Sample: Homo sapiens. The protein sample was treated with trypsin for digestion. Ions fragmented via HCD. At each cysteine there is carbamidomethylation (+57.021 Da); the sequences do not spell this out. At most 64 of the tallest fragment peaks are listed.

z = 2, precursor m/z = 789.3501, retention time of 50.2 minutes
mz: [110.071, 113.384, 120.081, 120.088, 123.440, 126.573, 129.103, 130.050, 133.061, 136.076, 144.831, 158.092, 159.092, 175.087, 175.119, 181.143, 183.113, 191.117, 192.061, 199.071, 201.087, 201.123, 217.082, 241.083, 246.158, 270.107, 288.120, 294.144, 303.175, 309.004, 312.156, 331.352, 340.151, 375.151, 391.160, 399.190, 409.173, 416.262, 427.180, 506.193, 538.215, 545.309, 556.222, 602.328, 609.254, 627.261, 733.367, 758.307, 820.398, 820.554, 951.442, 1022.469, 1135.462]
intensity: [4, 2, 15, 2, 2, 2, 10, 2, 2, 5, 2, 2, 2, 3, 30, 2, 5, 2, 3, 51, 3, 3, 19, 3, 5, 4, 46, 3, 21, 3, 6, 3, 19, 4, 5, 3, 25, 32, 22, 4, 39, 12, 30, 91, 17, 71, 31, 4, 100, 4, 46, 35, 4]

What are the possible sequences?
(-17.03)-QDLSEAMSMGELQR
Posterior probability: 0.99
Not ruled out: none found

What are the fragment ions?
175.119 -> y1; 303.175 -> y2; 416.262 -> y3; 545.309 -> y4; 602.328 -> y5; 733.367 -> y6; 820.398 -> y7; 951.442 -> y8; 1022.469 -> y9; 340.151 -> b3; 427.180 -> b4; 556.222 -> b5; 627.261 -> b6; 758.307 -> b7; 158.092 -> y1-NH3; 409.173 -> b4-H2O; 538.215 -> b5-H2O; 609.254 -> b6-H2O; 199.071 -> a2; 312.156 -> a3; 399.190 -> a4; 183.113 -> int. LS-H2O; 201.087 -> int. EA; 201.123 -> int. LS; 217.082 -> int. SE; 270.107 -> int. SEA-H2O; 288.120 -> int. SEA

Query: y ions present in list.
y1, y2, y3, y4, y5, y6, y7, y8 and y9.

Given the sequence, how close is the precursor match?
That is an error of -0.3 ppm, since the calculated m/z is 789.3503.

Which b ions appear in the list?
b3, b4, b5, b6 and b7.

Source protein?
ADP-ribosylation factor-like protein 10 (ARL10, Q8N8L6), residues 187 to 200.